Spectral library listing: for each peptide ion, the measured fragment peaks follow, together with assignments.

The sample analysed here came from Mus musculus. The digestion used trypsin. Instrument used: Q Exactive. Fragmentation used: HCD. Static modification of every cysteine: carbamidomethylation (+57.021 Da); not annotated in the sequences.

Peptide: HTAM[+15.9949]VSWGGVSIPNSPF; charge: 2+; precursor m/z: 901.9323
129.102 4 int(GV-CO)
136.076 2
157.097 4 int(GV)
171.112 3
185.092 13 int(SP)
202.082 2 int(NS)
207.112 8
212.102 29 int(PN)
223.156 3
235.106 3
263.139 100 y2
263.165 4
271.141 4
299.135 79 int(PNS)
332.160 21 y3-H2O
350.171 34 y3
457.189 4 b4
528.255 3
543.255 13 y5-H2O
544.244 14 y5-NH3
556.254 14 b5
561.267 67 y5
643.286 3 b6
731.756 4
747.358 4
776.367 3
781.379 3
829.360 5 b7
978.492 5
1042.482 15 b10
1047.501 4
1065.512 5 b11-CH4SO
1111.497 16 b11-H2O
1129.504 12 b11
1151.605 4
1160.582 5 y11
1178.597 14 b12-CH4SO
1197.594 3
1214.606 5 a12
1224.584 23 b12-H2O
1225.584 27 b12-H2O iso1
1242.600 22 b12
1243.591 28
1540.729 3 b15
1541.731 4 b15 iso1
ID confidence: 0.99